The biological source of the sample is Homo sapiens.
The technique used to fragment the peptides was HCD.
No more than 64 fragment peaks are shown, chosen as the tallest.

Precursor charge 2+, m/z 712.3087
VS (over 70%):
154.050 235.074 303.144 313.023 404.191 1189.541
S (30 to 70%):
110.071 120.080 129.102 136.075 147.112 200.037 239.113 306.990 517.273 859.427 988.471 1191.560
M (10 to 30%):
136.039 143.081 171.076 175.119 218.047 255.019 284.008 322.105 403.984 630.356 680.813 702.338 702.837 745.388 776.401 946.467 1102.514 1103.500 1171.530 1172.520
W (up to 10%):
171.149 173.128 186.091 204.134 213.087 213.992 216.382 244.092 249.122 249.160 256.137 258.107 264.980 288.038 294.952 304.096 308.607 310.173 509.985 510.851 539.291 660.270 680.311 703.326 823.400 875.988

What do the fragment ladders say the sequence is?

Given a precursor m/z of 712.3087 and a charge of 2+, the neutral mass equals 1422.603 Da.

y series, read from the C-terminus, starting from water plus a proton (19.018):
y2 303.144: +284.126 = tentatively F + H, order unknown
y3 404.191: +101.047 = T
y4 517.273: +113.082 = L/I
y5 630.356: +113.083 = L/I
y6 745.388: +115.032 = D
y7 859.427: +114.039 = N
y8 988.471: +129.044 = E
y9 1102.514: +114.043 = N
y10 1189.541: +87.027 = S
How far from the last y ion to MH+? 234.07 = tentatively M(+15.99) + S, order unknown

Starting from a proton (1.007), the b series reads from the N-terminus:
b2 235.074: +234.067 = tentatively M(+15.99) + S, order unknown
b3 322.105: +87.031 = S

So far the sequence reads (234.067 Da)SNENDLLT(284.126 Da), with masses in place of the unread parts. I and L are not distinguished.

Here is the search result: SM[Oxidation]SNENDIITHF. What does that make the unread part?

234.067: SM[Oxidation], 234.067 by calculation
284.126: HF, 284.127 by calculation
Peptide mass: 1422.609 Da (calculated).

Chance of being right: 99%
Marked peaks: y2 303.144 | y10 1189.541 | b2 235.074 | y3 404.191 | y4 517.273 | y7 859.427 | TH internal 239.113 | H immonium 110.071 | y8 988.471 | F immonium 120.080 | y9 1102.514 | b2-64 171.076 | y5 630.356 | y10-18 1171.530 | y10-17 1172.520 | y6 745.388 | b3 322.105 | parent-64^2+i 680.813 | parent-64^2 680.311 | NE internal 244.092 | b3-64 258.107 | b3-18 304.096